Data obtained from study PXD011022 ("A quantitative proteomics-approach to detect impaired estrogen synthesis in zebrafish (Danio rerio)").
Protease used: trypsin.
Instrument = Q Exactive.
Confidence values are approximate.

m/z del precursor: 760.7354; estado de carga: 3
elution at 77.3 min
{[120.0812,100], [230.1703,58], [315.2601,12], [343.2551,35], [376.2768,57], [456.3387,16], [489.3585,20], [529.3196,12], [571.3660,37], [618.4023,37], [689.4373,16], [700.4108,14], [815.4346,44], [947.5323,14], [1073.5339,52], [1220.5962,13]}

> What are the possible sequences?
[TMT6plex]-IIDEDNSGFIEEAELK[TMT6plex]
Probability: 0.99

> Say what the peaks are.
{"y(1)": 376.2768, "y(2)": 489.3585, "y(3)": 618.4023, "y(4)": 689.4373, "y(6)": 947.5323, "b(1)": 343.2551, "b(2)": 456.3387, "b(3)": 571.3660, "b(4)": 700.4108, "b(5)": 815.4346, "b(8)": 1073.5339, "b(9)": 1220.5962, "a(1)": 315.2601, "imm. F": 120.0812, "intact tag": 230.1703}

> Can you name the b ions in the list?
b1, b2, b3, b4, b5, b8 and b9.